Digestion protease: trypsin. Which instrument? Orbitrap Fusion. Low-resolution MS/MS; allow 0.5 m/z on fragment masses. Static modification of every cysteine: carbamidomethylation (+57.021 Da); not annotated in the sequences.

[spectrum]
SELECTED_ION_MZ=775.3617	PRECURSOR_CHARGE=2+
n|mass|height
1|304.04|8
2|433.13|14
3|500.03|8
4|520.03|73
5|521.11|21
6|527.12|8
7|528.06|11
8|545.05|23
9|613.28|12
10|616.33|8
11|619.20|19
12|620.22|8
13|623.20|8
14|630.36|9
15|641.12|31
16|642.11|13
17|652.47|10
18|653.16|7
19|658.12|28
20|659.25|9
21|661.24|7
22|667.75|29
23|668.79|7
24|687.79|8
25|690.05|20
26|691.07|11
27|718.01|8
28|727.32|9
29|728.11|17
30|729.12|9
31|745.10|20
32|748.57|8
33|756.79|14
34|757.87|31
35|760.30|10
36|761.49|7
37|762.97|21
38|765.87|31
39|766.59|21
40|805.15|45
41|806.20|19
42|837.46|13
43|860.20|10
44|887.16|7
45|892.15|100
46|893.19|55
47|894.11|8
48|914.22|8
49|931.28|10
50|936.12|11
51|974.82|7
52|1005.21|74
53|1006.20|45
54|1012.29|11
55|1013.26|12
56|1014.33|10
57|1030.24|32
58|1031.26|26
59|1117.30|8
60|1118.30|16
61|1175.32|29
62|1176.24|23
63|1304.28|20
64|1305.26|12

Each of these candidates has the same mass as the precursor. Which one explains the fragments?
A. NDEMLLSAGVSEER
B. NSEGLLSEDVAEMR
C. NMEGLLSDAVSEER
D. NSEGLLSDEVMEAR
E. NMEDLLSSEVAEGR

Choice C, NMEGLLSDAVSEER. The b and y ions that match come to 9 for A, 2 for B, 20 for C, 4 for D and 5 for E.

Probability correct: 99%
Fragment assignments: 304.04 [y(2)], 520.03 [y(4)], 521.11 [y(4) iso1], 528.06 [b(5)-NH3], 545.05 [b(5)], 619.20 [y(5)], 620.22 [y(5) iso1], 641.12 [b(6)-NH3], 642.11 [b(6)-NH3 iso1], 653.16 [y(12) 2+], 658.12 [b(6)], 659.25 [b(6) iso1], 690.05 [y(6)], 691.07 [y(6) iso1], 728.11 [b(7)-NH3], 729.12 [b(7)-NH3 iso1], 745.10 [b(7)], 765.87 [prec-H2O 2+], 805.15 [y(7)], 806.20 [y(7) iso1], 860.20 [b(8)], 892.15 [y(8)], 893.19 [y(8) iso1], 914.22 [b(9)-NH3], 931.28 [b(9)], 1005.21 [y(9)], 1006.20 [y(9) iso1], 1012.29 [b(10)-H2O], 1013.26 [b(10)-NH3], 1030.24 [b(10)], 1031.26 [b(10) iso1], 1117.30 [b(11)], 1118.30 [y(10)], 1175.32 [y(11)], 1176.24 [y(11) iso1], 1304.28 [y(12)], 1305.26 [y(12) iso1]